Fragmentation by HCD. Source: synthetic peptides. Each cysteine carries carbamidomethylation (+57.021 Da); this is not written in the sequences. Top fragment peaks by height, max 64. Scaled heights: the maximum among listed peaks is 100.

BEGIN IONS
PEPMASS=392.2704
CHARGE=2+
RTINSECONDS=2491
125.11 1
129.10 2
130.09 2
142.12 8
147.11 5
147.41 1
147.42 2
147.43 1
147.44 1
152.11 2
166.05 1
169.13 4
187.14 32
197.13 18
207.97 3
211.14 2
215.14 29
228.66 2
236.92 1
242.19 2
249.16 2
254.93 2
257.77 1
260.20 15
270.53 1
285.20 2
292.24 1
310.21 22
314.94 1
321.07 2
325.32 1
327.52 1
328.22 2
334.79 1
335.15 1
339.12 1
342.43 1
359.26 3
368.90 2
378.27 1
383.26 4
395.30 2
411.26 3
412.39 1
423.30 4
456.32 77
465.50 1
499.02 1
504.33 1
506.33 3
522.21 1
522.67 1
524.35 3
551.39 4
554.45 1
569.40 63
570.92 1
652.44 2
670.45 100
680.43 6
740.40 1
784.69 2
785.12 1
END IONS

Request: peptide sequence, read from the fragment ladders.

Precursor at m/z 392.2704 and 2+, hence neutral mass 782.526 Da.

y ladder as read from the C-terminus, with water plus a proton (19.018) as the base:
y1 147.11: +128.09 = K
y2 260.20: +113.09 = L/I
y3 359.26: +99.06 = V
y4 456.32: +97.06 = P
y5 569.40: +113.08 = L/I
y6 670.45: +101.05 = T
Difference between MH+ and the last y ion: 113.08 = L/I

b ions read from the N-terminal end; the starting point is a proton (1.007):
b2 215.14: +214.13 = a gap (could be L/I + T, in either order)
b3 328.22: +113.08 = L/I
b5 524.35: +196.13 = a gap (could be P + V, in either order)
The gap from the last b ion to the whole peptide (MH+, less water) is 241.17, which corresponds to a gap (could be K + L/I, in either order)

The peptide that matches is ITIPVIK, with a calculated mass of 782.527 Da. Caveat: nothing in these steps tells L from I.

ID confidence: very high
Assigned peaks:
129.10  y1-H2O
130.09  y1-NH3
147.11  y1
187.14  a2
197.13  b2-H2O
211.14  int(IP)
215.14  b2
228.66  y4 2+
242.19  y2-H2O
260.20  y2
285.20  y5 2+
310.21  b3-H2O
328.22  b3
359.26  y3
383.26  precursor-H2O 2+
411.26  int(TIPV)
423.30  int(IPVI)
456.32  y4
506.33  b5-H2O
524.35  b5
569.40  y5
652.44  y6-H2O
670.45  y6